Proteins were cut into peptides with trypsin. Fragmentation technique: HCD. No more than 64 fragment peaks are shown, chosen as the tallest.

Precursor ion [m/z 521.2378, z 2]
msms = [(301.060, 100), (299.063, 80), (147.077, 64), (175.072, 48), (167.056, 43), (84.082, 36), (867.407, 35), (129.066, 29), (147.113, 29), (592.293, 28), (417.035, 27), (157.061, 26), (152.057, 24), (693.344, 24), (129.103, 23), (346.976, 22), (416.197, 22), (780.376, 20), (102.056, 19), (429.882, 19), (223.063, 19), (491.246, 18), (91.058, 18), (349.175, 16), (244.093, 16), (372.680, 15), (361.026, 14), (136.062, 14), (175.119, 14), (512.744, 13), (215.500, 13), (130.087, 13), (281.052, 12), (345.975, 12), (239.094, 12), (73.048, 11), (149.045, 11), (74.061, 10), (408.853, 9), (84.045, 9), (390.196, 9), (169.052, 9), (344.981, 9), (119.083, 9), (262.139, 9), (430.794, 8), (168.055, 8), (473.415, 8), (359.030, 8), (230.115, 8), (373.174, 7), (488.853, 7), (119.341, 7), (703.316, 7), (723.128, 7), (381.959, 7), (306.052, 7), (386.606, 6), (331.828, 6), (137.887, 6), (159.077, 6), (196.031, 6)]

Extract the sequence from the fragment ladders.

Precursor m/z 521.2378, charge 2+, neutral mass 1040.461 Da.

y series | from C-terminus | start H2O + H+ (19.018):
y1 147.113: +128.095 = K
y3 390.196: +243.083 = a gap, perhaps D + Q, or E + N, or G + W
y4 491.246: +101.050 = T
y5 592.293: +101.047 = T
y6 693.344: +101.051 = T
y7 780.376: +87.032 = S
y8 867.407: +87.031 = S
Remainder from the last y ion to MH+: 174.06 = perhaps S + S

What the steps support is <174.06>SSTTT<243.083>K; they leave the rest open.

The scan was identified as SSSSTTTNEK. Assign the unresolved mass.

174.06 = SS (calculated 174.064)
243.083 = NE (calculated 243.086)
Calculated mass 1040.462 Da; observed 1040.461 Da.

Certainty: 0.99
Explained peaks: 147.077 -> a2+; 175.072 -> b2+; 84.082 -> immonium K-NH3; 867.407 -> y8+; 147.113 -> y1+; 592.293 -> y5+; 157.061 -> b2-H2O+; 693.344 -> y6+; 129.103 -> y1-H2O+; 780.376 -> y7+; 102.056 -> immonium E; 491.246 -> y4+; 244.093 -> b3-H2O+; 130.087 -> y1-NH3+; 74.061 -> immonium T; 84.045 -> immonium E-H2O; 390.196 -> y3+; 373.174 -> y3-NH3+